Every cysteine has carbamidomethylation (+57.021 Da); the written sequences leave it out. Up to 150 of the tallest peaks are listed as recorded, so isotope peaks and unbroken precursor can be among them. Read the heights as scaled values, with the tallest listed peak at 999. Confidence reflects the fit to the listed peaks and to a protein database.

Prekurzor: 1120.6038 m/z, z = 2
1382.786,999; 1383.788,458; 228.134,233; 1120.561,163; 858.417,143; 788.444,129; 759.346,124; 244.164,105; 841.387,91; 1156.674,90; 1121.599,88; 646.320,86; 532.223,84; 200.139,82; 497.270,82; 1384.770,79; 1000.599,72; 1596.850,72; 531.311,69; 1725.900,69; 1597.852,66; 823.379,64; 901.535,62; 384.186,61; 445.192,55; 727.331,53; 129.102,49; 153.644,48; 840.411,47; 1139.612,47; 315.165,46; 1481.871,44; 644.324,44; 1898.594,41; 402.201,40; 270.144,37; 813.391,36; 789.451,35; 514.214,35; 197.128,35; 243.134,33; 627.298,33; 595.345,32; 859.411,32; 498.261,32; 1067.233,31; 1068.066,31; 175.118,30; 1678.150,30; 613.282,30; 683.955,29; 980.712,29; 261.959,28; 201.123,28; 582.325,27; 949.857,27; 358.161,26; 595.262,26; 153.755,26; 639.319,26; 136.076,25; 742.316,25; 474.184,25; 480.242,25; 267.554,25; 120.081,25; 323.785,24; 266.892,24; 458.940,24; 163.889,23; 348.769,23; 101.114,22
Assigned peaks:
  244.164 y2+ +PK
  531.311 y5+ +SSL
  788.444 y8+ +GSI
  901.535 y9+ +I
  1000.599 y10+ +V
  1156.674 y12+ +GV
  1382.786 y14+ +PE
  1481.871 y15+ +V
  1596.850 y16+ +D
  1725.900 y17+ +E
  228.134 b2+ +NL
  315.165 b3+ +S
  402.201 b4+ +S
  644.324 b6+ +LE
  759.346 b7+ +D
  858.417 b8+ +V
  129.102 y1-H2O+
  384.186 b4-H2O+
  497.270 b5-H2O+
  498.261 b5-NH3+
  627.298 b6-NH3+
  742.316 b7-NH3+
  840.411 b8-H2O+
  841.387 b8-NH3+
  200.139 a2+
  197.128 internal-VP
  201.123 internal-LS
  243.134 internal-LE
  358.161 internal-LED
  445.192 internal-SLED
  595.345 internal-PEGVVI
  789.451 y8+ iso1
  1383.788 y14+ iso1
  1597.852 y16+ iso1
Potential peptides:
1) NLSSLEDVPEGVVIGSISSLPK | 99%
Molecular formula: C98H166N24O35; Theoretical neutral mass: 2239.1947 Da; Precursor error: -0.8 ppm; Explained intensity: 70%; Cleavages seen: 13 of 21

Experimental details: Organism: Marchantia polymorpha. The sample: run type: fraction series; material: thallus with rhizoids; pooled conditions: Tak-1, Tak-2, Mpfer-1, Mpmri-1; extract: strong cation exchange fractionation; fraction: SCX fraction 7. Digestion protease: trypsin. Fragmentation: HCD; instrument: Q Exactive Plus.